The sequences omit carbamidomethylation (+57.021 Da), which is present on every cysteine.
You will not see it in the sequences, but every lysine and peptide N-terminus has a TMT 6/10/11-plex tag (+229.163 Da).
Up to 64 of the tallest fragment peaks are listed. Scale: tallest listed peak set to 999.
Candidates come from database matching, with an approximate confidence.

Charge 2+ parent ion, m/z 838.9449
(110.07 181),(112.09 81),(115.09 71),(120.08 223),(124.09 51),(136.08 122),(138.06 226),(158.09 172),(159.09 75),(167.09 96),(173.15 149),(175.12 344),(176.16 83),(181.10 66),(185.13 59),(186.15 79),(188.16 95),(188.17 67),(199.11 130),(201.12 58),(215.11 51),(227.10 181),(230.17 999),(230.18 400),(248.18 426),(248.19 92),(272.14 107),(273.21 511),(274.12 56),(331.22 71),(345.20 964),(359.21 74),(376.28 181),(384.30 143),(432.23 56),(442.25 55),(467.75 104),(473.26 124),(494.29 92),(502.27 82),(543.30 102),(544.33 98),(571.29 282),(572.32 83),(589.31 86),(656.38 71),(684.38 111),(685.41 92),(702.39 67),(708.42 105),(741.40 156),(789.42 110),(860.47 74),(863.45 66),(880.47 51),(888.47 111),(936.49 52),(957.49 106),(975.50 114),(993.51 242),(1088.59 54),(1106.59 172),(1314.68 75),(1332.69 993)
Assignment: DPELGFSISGGVGGR
Conf.: almost certain, 99%
Error: +1.2 ppm
From protein: Erbin (ERBIN, Q96RT1)
Position in protein: 1329-1343
Organism: Homo sapiens
Neutral mass: 1675.875 Da
Residues the ladder does not order: G10-G14
Fragment matches:
y1: 175.12
y6: 502.27
y7: 589.31
y8: 702.39
y9: 789.42
y10: 936.49
y11: 993.51
y12: 1106.59
y14: 1332.69
b1: 345.20
b2: 442.25
b3: 571.29
b4: 684.38
b5: 741.40
b6: 888.47
b7: 975.50
b8: 1088.59
y1-NH3: 158.09
y2-NH3: 215.11
y3-NH3: 272.14
y14-H2O: 1314.68
b7-H2O: 957.49
a3: 543.30
a4: 656.38
a6: 860.47
PE-CO internal: 199.11
SI internal: 201.12
PE internal: 227.10
imm R-NH3: 112.09
imm F: 120.08
tag ion: 230.17
Further peaks fit a co-eluting peptide: ENVLIGDGAGFK, 2+, precursor 839.48. Ions: y1 376.28, b2 473.26, b3 572.32, b4 685.41, y5 708.42, y7 880.47

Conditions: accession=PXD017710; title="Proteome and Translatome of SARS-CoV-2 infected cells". The sample is from Homo sapiens. Sample conditions: run type: fraction series; material: cells; fraction: 4. Proteolysis was carried out with trypsin. Setup: Q Exactive HF, HCD.